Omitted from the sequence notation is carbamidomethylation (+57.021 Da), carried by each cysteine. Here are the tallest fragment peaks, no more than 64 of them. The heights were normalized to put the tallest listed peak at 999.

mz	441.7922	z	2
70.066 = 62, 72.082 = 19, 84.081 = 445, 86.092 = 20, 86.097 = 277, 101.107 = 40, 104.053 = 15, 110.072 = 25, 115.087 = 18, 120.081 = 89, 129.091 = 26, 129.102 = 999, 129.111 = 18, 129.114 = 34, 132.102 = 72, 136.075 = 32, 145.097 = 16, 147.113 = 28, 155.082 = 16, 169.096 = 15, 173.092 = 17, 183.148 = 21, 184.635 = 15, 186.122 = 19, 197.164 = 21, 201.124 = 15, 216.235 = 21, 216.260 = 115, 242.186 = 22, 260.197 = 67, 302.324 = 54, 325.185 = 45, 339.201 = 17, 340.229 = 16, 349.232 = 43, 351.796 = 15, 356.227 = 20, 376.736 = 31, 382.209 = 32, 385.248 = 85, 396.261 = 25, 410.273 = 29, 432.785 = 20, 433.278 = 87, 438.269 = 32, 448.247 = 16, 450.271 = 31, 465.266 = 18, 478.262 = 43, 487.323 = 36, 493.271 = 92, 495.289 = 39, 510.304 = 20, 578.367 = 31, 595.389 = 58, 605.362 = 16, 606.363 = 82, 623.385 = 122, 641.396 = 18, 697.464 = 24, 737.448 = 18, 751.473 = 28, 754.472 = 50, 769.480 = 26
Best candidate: KGPLNLKL [0.99]
Modified residues: none | Chemical formula: C41H75N11O10 | Share of listed intensity explained: 47% | Cleavages seen: 6 of 7 | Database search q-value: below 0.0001 | From protein: LSU ribosomal protein L10AE (QR46_4208, A0A132NP80) | Residues: 203-210 | Order not shown by the fragments: P3-L4
Explained peaks: 132.102 y1, 260.197 y2, 487.323 y4, 697.464 y6, 349.232 y6^2+, 754.472 y7, 186.122 b2, 396.261 b4, 510.304 b5, 623.385 b6, 751.473 b7, 242.186 y2-H2O, 737.448 y7-NH3, 169.096 b2-NH3, 493.271 b5-NH3, 606.363 b6-NH3, 101.107 a1, 595.389 a6, 432.785 precursor-H2O^2+, 433.278 precursor-NH3^2+, 325.185 int(PLN), 356.227 int(NLK), 382.209 int(GPLN), 438.269 int(PLNL), 70.066 imm P, 84.081 imm K-NH3, 86.097 imm L/I

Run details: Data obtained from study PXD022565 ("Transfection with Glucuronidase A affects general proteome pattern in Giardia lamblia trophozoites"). Taxon: Giardia duodenalis assemblage B. The sample: strain: WBC6; material: trophozoites; genotype: wild type (untransfected); medium: modified TYI-S-33. Protease: trypsin. Fragment spectra were generated by HCD and measured on Q Exactive HF.